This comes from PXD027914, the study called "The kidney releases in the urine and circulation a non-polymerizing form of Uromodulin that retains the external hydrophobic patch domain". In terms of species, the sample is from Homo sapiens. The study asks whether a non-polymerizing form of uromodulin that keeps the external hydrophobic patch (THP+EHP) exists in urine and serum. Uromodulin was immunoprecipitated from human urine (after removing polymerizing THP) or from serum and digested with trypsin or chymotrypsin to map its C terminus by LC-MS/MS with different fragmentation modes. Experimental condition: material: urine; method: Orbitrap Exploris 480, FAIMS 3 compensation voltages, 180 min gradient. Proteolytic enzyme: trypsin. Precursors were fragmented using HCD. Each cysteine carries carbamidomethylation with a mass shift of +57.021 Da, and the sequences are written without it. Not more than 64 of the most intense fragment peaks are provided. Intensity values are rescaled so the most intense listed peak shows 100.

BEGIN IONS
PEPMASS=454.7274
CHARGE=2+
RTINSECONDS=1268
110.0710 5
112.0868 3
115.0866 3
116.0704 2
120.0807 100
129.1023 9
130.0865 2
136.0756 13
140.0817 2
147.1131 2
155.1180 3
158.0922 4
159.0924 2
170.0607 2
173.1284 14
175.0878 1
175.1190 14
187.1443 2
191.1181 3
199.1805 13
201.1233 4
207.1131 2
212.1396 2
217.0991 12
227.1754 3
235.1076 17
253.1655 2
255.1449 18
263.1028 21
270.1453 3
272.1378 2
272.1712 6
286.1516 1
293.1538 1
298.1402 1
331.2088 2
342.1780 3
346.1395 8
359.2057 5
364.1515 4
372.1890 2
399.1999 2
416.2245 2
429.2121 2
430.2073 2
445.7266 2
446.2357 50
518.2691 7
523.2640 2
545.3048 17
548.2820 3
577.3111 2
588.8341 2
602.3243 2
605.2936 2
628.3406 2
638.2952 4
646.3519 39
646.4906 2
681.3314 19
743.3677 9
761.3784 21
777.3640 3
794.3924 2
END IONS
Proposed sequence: FDTVSSPR
Estimated confidence: firm
PTMs: none | Chemical formula: C39H61N11O14 | Mass error: +0.3 ppm | Organism: Homo sapiens | Measured neutral mass: 907.440 Da | Peptide ends: one end was not made by the enzyme
Fragment annotation: 120.0807 (F immonium), 446.2357 (y4), 646.3519 (y6), 761.3784 (y7), 263.1028 (b2), 255.1449 (y2-17), 545.3048 (y5), 235.1076 (a2), 175.1190 (y1), 173.1284 (TV-28 internal), 743.3677 (y7-18), 346.1395 (b3-18), 272.1712 (y2), 359.2057 (y3), 364.1515 (b3), 201.1233 (TV internal), 158.0922 (y1-17), 342.1780 (y3-17), 112.0868 (R-17 immonium), 628.3406 (y6-18), 429.2121 (y4-17), 372.1890 (y7-18^2+), 445.7266 (precursor-18^2+)